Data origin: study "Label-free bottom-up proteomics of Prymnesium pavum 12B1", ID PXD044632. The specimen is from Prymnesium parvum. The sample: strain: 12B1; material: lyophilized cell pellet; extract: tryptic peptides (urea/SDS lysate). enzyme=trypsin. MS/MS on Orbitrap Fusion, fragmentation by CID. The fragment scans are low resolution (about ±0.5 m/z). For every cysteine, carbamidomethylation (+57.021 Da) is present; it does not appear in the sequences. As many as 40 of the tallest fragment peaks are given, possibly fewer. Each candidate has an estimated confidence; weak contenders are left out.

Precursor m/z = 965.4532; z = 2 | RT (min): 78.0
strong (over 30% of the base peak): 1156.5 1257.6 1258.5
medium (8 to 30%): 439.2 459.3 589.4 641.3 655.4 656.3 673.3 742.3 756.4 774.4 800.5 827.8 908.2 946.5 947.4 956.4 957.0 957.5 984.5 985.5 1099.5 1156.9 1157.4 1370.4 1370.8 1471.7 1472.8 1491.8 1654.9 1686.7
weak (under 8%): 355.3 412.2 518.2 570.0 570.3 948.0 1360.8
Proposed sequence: DKSQTITGDELTAMYEK (confident)
Modified residues: none
Molecular formula: C81H132N20O32S
Error: -6.2 ppm
Intensity explained: 76%
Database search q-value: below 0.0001
Species: Prymnesium parvum
Stretches of unproven order: E10-L11, E16-K17
Fragment annotation: 439.2 [y3], 459.3 [b4], 570.3 [y4], 641.3 [y5], 655.4 [b6-H2O], 673.3 [b6], 742.3 [y6], 756.4 [b7-H2O], 774.4 [b7], 800.5 [y14++], 827.8 [b15++], 908.2 [y16++], 946.5 [b9], 956.4 [prec-H2O++], 984.5 [y8], 1099.5 [y9], 1156.5 [y10], 1257.6 [y11], 1258.5 [y11 isotope], 1360.8 [b13], 1370.8 [y12], 1471.7 [y13], 1472.8 [y13 isotope], 1491.8 [b14], 1654.9 [b15], 1686.7 [y15]